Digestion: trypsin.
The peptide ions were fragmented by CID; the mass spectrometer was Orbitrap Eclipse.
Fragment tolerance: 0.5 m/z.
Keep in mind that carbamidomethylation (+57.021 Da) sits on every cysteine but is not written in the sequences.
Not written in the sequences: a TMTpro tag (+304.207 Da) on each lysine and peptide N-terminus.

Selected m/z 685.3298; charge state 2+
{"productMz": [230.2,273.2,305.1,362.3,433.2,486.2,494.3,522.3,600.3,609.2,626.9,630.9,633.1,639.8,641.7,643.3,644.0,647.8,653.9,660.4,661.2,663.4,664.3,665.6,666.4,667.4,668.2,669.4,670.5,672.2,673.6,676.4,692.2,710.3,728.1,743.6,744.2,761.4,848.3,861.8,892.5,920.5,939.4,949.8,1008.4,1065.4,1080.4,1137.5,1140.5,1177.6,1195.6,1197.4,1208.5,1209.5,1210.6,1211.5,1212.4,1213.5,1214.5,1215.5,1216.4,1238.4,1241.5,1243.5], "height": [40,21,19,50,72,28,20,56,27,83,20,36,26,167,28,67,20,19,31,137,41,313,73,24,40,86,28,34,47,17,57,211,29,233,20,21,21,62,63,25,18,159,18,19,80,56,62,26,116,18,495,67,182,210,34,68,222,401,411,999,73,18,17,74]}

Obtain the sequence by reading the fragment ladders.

Precursor (2+) at m/z 685.3298: neutral mass 1368.645 Da.

We read the y series from the C-terminus, starting from water plus a proton (19.018):
y? 660.4: +641.4 = residues not identified by this step
y? 761.4: +101.0 = T
y? 848.3: +86.9 = S
y? 1008.4: +160.1 = C(+57.02)
From: last y ion; to: whole peptide (MH+); difference: 361.3 = G with the terminal +304.21

Starting from a proton (1.007), the b series reads from the N-terminus:
b1 362.3: +361.3 = G with the terminal +304.21
b2 522.3: +160.0 = C(+57.02)
b3 609.2: +86.9 = S
b4 710.3: +101.1 = T
b6 920.5: +210.2 = a gap, perhaps L/I + P
b7 1080.4: +159.9 = C(+57.02)
b8 1195.6: +115.2 = D
MH+ less water exceeds the last b ion by 156.0, corresponding to R

What the steps support is GCST<210.2>CDR; they leave the rest open.

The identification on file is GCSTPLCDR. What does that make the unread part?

PL weighs 210.137, for the gap of 210.2.
The whole peptide comes to 1368.645 Da, against 1368.645 measured.

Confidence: 99%
Ions assigned: b1 362.3; y3-17 433.2; a2 494.3; b2 522.3; b3 609.2; y5-17 643.3; y5 660.4; precursor-18(2+) 676.4; b4-18 692.2; b4 710.3; y6 761.4; y7 848.3; b6 920.5; y8 1008.4; b7 1080.4; b8 1195.6